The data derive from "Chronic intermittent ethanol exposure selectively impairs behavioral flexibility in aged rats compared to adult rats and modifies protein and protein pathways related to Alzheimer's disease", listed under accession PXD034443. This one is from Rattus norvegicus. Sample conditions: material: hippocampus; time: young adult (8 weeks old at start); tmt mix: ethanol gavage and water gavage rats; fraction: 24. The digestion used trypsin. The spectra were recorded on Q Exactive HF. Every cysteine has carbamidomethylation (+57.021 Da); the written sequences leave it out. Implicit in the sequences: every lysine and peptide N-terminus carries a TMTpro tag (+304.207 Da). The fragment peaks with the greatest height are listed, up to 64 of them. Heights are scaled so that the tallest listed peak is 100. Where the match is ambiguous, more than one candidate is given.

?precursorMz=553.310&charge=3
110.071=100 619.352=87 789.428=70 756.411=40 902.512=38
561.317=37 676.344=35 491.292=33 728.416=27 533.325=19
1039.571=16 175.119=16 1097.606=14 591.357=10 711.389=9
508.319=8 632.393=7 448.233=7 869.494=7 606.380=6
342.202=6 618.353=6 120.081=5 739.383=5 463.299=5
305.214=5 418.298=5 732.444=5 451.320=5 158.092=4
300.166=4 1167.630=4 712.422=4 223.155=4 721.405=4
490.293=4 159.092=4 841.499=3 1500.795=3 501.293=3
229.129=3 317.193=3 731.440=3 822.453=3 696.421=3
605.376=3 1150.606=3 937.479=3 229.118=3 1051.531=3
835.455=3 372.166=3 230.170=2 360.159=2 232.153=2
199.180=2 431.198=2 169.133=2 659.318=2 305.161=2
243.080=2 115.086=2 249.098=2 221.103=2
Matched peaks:
175.119 → y1
317.193 → y3
448.233 → y4
561.317 → y5
676.344 → y6
789.428 → y7
902.512 → y8
1039.571 → y9
1167.630 → y10
491.292 → b1
619.352 → b2
756.411 → b3
869.494 → b4
1097.606 → b6
158.092 → y1-NH3
229.129 → y2-NH3
300.166 → y3-NH3
659.318 → y6-NH3
1150.606 → y10-NH3
739.383 → b3-NH3
463.299 → a1
591.357 → a2
728.416 → a3
841.499 → a4
229.118 → internal LD
342.202 → internal LLD
360.159 → internal DLM
431.198 → internal DLMA
110.071 → Imm-H
159.092 → Imm-W
305.214 → intact tag
Best candidate: WQHLLDLMAAR
How sure: 99%
PTMs: only the fixed ones | Molecular formula: C69[13C]7H121N19[15N]2O18S | Cleavages seen: 9 of 10